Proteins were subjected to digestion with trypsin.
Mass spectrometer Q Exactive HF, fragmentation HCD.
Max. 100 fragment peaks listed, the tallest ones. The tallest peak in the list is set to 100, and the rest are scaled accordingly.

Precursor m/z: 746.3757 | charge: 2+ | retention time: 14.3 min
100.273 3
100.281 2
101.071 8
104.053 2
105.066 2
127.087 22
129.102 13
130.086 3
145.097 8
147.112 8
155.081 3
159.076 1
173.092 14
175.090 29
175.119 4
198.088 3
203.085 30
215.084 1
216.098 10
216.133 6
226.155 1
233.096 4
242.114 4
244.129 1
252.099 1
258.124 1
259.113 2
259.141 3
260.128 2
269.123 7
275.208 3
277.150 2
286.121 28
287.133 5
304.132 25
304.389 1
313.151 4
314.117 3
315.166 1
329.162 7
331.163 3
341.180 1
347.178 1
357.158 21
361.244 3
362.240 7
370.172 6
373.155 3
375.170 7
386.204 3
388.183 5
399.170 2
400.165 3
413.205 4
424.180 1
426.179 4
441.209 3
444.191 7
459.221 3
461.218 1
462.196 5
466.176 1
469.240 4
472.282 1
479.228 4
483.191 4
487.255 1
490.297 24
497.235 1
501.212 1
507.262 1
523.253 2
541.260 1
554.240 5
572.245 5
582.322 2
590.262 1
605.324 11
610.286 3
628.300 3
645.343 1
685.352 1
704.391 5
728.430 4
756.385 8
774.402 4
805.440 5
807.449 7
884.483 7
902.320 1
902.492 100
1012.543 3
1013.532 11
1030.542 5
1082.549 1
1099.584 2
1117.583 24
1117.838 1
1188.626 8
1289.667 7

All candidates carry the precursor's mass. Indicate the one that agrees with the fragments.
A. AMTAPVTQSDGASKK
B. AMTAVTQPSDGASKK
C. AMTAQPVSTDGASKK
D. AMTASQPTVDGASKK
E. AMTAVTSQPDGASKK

The answer is AMTASQPTVDGASKK, option D. b and y ions matched: 12 for A, 12 for B, 12 for C, 18 for D and 12 for E.

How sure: 0.99
Assigned peaks:
y1: 147.112
y2: 275.208
y3: 362.240
y5: 490.297
y6: 605.324
y7: 704.391
y8: 805.440
y9: 902.492
y10: 1030.542
y11: 1117.583
y12: 1188.626
y13: 1289.667
y13^2+: 645.343
b2: 203.085
b3: 304.132
b4: 375.170
b5: 462.196
b6: 590.262
y1-H2O: 129.102
y1-NH3: 130.086
y5-H2O: 472.282
y9-H2O: 884.483
y10-H2O: 1012.543
y10-NH3: 1013.532
y10-NH3^2+: 507.262
b3-H2O: 286.121
b4-H2O: 357.158
b5-H2O: 444.191
b6-H2O: 572.245
a2: 175.090
int(TA-CO): 145.097
int(TA-H2O): 155.081
int(AS): 159.076
int(TA): 173.092
int(SQ-H2O): 198.088
int(MT-H2O): 215.084
int(SQ): 216.098
int(SK): 216.133
int(MT): 233.096
int(ASQ-H2O): 269.123
int(ASQ): 287.133
int(SQP): 313.151
int(TASQ): 388.183
int(PTVD): 413.205
int(PTVDGA): 541.260
imm Q: 101.071
imm M: 104.053